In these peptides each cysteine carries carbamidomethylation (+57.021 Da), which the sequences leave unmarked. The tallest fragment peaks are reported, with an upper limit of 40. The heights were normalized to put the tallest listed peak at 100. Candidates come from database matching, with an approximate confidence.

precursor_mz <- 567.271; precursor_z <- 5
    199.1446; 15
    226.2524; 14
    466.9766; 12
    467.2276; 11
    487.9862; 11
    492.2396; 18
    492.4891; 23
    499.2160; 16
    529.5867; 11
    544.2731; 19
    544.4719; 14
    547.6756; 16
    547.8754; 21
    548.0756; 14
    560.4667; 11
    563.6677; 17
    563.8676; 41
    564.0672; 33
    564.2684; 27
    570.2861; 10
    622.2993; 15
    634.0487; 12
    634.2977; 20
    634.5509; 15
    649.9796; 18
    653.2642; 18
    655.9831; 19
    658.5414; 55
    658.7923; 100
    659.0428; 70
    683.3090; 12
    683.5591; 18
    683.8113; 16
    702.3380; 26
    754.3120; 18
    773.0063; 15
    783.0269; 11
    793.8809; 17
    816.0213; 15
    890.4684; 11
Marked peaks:
653.2642: y5
754.3120: y6 +T
622.2993: b15^3+
655.9831: b16^3+ +T
547.6756: prec-H3PO4^5+
563.6677: prec-H2O^5+
563.8676: prec-NH3^5+
547.8754: prec-H3PO4^5+ 13C
548.0756: prec-H3PO4^5+ 13C2
564.0672: prec-NH3^5+ 13C
564.2684: prec-NH3^5+ 13C2
What it could be:
1) VLRPNHVEDHSWQHETLTNQS[+79.9663]PK, 60%
Measured neutral mass: 2831.319 Da

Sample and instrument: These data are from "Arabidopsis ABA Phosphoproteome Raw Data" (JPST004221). The biological source of the sample is Arabidopsis thaliana. Recorded for this sample: strain: Col-0; genotype: wild type; material: shoot; treatment: abscisic acid (ABA); dose: 50 µM; time: 90 min; extract: phosphopeptide enrichment (HAMMOC). Digested with trypsin. Fragmentation was carried out by HCD, with Q Exactive as the instrument.